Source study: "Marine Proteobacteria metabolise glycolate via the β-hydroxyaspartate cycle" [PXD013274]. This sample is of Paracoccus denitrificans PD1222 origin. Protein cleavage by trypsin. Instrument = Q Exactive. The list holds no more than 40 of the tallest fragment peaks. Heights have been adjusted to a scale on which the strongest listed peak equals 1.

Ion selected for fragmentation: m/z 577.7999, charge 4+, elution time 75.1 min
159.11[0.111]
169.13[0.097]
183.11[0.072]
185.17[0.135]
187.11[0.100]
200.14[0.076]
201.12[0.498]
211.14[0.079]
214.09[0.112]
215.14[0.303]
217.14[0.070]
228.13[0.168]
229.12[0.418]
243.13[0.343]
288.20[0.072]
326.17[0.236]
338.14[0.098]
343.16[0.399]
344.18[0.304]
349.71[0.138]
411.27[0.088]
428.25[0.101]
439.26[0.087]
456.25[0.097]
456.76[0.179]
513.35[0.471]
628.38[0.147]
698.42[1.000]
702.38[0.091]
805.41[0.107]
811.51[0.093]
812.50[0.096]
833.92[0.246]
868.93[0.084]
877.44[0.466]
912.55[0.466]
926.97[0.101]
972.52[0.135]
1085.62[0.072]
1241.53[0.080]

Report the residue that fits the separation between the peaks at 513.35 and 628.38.
Gap of 115.03 observed, consistent with residue mass 115.03 for aspartate (D).

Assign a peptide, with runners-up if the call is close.
GGIDIVSGGTDNHLC(cam)LADLRPK (99%)

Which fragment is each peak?
513.35 y4 | 877.44 y16^2 | 343.16 b4 | 833.92 y15^2 | 228.13 b3 | 628.38 y5 | 972.52 y8 | 805.41 y14^2 | 428.25 a5 | 926.97 y17^2 | 456.25 b5 | 812.50 y7 | 868.93 y16-17^2 | 200.14 a3 | 1085.62 y9